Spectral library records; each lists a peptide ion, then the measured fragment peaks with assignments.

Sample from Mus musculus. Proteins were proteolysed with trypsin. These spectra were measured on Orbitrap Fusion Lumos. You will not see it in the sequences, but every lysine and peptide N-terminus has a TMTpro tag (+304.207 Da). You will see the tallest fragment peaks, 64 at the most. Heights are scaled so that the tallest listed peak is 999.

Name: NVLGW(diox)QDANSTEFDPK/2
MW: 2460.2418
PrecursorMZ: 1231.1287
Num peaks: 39
113.5343 16
124.2543 17
178.3092 23
188.3318 24
203.8848 23
230.1691 42
246.2689 21
269.4452 25
272.7907 22
283.4045 22
305.2137 72 whole tag
323.3167 26
329.0855 24
388.2860 25
419.2560 212 b1
451.3184 62 y1
456.7436 24
474.9104 23
490.3312 61 a2
518.3249 170 b2
528.1530 27
547.3697 36
548.3715 999 y2
573.7397 26
603.4121 39 a3
631.4076 132 b3
663.3995 47 y3
688.4245 31 b4
705.4570 51
906.4977 62 b5
939.5169 26 y5
1006.5582 34 a6
1034.5566 37 b6
1041.7228 30
1149.5812 137 b7
1220.6206 45 b8
1312.6587 37 y9
1334.6669 29 b9
1913.8799 93 b14
How sure: 90%